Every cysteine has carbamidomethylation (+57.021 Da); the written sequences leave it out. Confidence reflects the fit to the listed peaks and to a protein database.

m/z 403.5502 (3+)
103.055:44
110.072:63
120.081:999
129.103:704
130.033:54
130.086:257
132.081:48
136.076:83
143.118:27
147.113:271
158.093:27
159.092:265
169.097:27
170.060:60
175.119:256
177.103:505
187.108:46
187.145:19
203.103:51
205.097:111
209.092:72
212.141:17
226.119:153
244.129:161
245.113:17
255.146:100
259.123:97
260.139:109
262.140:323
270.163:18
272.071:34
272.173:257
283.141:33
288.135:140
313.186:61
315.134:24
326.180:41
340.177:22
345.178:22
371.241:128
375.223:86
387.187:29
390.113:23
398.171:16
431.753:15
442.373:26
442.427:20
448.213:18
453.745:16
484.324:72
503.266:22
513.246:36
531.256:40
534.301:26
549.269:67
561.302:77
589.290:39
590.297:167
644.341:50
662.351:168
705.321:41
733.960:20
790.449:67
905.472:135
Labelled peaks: 120.081 immonium F; 129.103 a(2); 130.086 y(1)-NH3; 147.113 y(1); 159.092 immonium W; 177.103 int. GF-CO; 205.097 int. GF; 244.129 y(2)-H2O; 245.113 y(2)-NH3; 260.139 int. TW-CO; 262.140 y(2); 288.135 int. TW; 345.178 int. DKT; 375.223 y(3); 531.256 int. DKTW; 561.302 y(4); 644.341 y(5)-H2O; 662.351 y(5); 790.449 y(6); 905.472 y(7)
Best candidate: VGFDKTWIDK
Chance of being right: 99%
Theoretical neutral mass: 1207.6237 Da | Bond coverage: 7 of 9 | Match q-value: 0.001 | Protein: Putative peptidase (ygeY, A0A0B7GUD4) | Neutral mass: 1207.629 Da | Order not fixed by the main ion series: V1-F3

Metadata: Recorded for this sample: material: cell pellet. The digestion used trypsin. Analysis was carried out on Q Exactive.